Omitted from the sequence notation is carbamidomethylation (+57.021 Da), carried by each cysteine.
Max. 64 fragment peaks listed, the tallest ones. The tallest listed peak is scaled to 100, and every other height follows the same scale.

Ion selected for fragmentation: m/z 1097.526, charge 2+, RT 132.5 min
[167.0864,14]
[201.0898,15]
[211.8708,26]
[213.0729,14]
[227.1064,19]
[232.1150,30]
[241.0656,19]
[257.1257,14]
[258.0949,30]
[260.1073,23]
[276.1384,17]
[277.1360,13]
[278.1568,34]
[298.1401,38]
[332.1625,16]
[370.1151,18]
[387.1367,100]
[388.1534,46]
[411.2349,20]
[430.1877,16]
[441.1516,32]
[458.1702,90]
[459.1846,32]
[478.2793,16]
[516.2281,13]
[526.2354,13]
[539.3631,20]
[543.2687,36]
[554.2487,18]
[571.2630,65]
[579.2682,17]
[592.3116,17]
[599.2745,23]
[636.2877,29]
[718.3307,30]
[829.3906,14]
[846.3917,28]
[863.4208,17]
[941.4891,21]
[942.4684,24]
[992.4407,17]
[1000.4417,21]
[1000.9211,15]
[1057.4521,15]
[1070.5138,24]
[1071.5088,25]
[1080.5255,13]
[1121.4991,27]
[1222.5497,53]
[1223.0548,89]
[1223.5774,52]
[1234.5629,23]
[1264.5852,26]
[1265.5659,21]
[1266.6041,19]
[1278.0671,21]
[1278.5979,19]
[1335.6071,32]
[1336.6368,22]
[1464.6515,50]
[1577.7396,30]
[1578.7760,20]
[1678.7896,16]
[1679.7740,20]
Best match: CVQQTIETIEENIGWMDK, confident, 99%
Mods: only the fixed ones
Theoretical neutral mass: 2193.0082 Da
Intensity explained: 20%
Cleavages seen: 11 of 17
Protein's organism: Homo sapiens
Order not shown by the fragments: C1-V2, N12-I13, W15-K18
Assignments:
[167.0864,14] <unknown>
[201.0898,15] <unknown>
[211.8708,26] <unknown>
[213.0729,14] <unknown>
[227.1064,19] <unknown>
[232.1150,30] <a(2)>
[241.0656,19] <unknown>
[257.1257,14] <unknown>
[258.0949,30] <unknown>
[260.1073,23] <b(2)>
[276.1384,17] <unknown>
[277.1360,13] <unknown>
[278.1568,34] <unknown>
[298.1401,38] <unknown>
[332.1625,16] <unknown>
[370.1151,18] <unknown>
[387.1367,100] <unknown>
[388.1534,46] <unknown>
[411.2349,20] <unknown>
[430.1877,16] <unknown>
[441.1516,32] <unknown>
[458.1702,90] <unknown>
[459.1846,32] <unknown>
[478.2793,16] <unknown>
[516.2281,13] <b(4)>
[526.2354,13] <unknown>
[539.3631,20] <unknown>
[543.2687,36] <unknown>
[554.2487,18] <unknown>
[571.2630,65] <unknown>
[579.2682,17] <y(4)>
[592.3116,17] <unknown>
[599.2745,23] <unknown>
[636.2877,29] <y(5)>
[718.3307,30] <unknown>
[829.3906,14] <unknown>
[846.3917,28] <y(7)-NH3>
[863.4208,17] <y(7)>
[941.4891,21] <unknown>
[942.4684,24] <unknown>
[992.4407,17] <y(8)>
[1000.4417,21] <unknown>
[1000.9211,15] <unknown>
[1057.4521,15] <unknown>
[1070.5138,24] <unknown>
[1071.5088,25] <unknown>
[1080.5255,13] <unknown>
[1121.4991,27] <y(9)>
[1222.5497,53] <unknown>
[1223.0548,89] <unknown>
[1223.5774,52] <unknown>
[1234.5629,23] <y(10)>
[1264.5852,26] <unknown>
[1265.5659,21] <unknown>
[1266.6041,19] <unknown>
[1278.0671,21] <unknown>
[1278.5979,19] <unknown>
[1335.6071,32] <y(11)>
[1336.6368,22] <unknown>
[1464.6515,50] <y(12)>
[1577.7396,30] <y(13)>
[1578.7760,20] <unknown>
[1678.7896,16] <y(14)>
[1679.7740,20] <unknown>

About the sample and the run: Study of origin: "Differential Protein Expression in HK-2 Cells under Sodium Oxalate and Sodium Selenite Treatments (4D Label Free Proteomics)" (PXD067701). Biological source: Homo sapiens. Sample conditions: strain: HK-2; material: cells. Digestion was done with trypsin. Fragmentation was carried out by HCD, with Q Exactive as the instrument.